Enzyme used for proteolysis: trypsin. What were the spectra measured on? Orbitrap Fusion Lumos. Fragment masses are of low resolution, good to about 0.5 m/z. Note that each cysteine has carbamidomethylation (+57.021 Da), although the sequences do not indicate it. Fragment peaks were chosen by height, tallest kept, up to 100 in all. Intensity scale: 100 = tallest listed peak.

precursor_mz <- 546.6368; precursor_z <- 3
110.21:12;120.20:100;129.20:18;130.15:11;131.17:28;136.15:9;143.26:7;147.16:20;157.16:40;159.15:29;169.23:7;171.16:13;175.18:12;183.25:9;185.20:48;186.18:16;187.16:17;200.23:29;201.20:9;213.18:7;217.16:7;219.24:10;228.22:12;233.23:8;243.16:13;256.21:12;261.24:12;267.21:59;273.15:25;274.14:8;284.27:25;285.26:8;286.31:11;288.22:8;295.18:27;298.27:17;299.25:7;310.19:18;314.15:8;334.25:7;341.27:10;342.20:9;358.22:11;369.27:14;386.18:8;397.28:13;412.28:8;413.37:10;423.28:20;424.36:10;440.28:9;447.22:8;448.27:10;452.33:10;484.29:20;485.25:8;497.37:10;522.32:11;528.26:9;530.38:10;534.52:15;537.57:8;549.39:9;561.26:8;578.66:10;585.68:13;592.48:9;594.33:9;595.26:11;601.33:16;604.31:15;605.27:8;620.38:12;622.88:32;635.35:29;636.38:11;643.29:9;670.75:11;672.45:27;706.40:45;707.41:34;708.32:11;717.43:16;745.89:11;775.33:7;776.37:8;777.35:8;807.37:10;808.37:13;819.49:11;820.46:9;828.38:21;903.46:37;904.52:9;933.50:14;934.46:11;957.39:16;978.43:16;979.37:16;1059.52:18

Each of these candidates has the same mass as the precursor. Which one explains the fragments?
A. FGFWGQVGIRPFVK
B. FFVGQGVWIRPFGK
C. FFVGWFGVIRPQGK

It's B: FFVGQGVWIRPFGK. Matching b and y ions: 6 for A, 14 for B and 9 for C.

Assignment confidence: 99%
Peak assignments: {"y(1)": 147.16, "y(4)": 448.27, "y(5)": 604.31, "y(6)": 717.43, "y(7)": 903.46, "y(9)": 1059.52, "y(9)^2": 530.38, "y(10)^2": 594.33, "y(11)^2": 622.88, "y(12)^2": 672.45, "y(13)^2": 745.89, "b(2)": 295.18, "y(3)-NH3": 334.25, "b(5)-H2O": 561.26, "a(2)": 267.21, "y(7)^2 or b(8)-H2O^2": 452.33, "imm. F": 120.20, "imm. W": 159.15, "y(5) M+1": 605.27, "y(7) M+1": 904.52}